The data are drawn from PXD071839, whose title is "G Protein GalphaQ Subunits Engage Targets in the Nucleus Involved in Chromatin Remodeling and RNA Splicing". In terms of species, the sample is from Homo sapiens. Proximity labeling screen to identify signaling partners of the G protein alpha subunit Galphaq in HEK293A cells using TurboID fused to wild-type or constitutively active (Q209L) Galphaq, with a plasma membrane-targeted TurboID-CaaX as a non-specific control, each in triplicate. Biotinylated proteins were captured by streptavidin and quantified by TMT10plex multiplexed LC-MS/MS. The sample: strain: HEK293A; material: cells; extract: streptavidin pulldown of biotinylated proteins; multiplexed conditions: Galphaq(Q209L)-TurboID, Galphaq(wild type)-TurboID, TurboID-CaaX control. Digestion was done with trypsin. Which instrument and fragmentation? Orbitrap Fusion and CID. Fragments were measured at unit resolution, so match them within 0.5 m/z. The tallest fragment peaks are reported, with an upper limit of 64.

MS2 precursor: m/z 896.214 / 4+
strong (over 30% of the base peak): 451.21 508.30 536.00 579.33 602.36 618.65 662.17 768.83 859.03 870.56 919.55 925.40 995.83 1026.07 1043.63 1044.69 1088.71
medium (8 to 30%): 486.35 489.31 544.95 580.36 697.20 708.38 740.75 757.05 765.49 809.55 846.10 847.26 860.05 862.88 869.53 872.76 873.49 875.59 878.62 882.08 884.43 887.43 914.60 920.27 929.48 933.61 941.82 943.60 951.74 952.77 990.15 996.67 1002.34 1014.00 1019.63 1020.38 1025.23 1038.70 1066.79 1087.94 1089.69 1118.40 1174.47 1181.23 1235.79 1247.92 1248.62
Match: [TMTpro]-ALQSLATVFSSSGYQGETDLNDAITEAGK[TMTpro]
How sure: 90%
Could also be: none
Elemental formula: C143[13C]14H251N35[15N]4O55
Monoisotopic mass: 3580.8394 Da
Share of listed intensity explained: 35%
Cleavages seen: 13 of 28
Source protein: Sorting nexin-9 (SNX9, Q9Y5X1)
Measured neutral mass: 3580.827 Da
Residues whose order the peaks leave open: A1-L2, Q3-V8, G13-Y14, E17-T18, D19-I24
Peak annotations:
508.30 → y2
859.03 → b14²⁺
1043.63 → y17²⁺
579.33 → y3
1088.71 → b8
451.21 → y1
870.56 → b6-H2O
933.61 → y15²⁺
809.55 → y5
869.53 → y14²⁺
951.74 → b16²⁺
1089.69 → b8 M+1
1066.79 → b18²⁺
708.38 → y4
1235.79 → b9
1247.92 → y21²⁺
580.36 → y3 M+1
489.31 → b2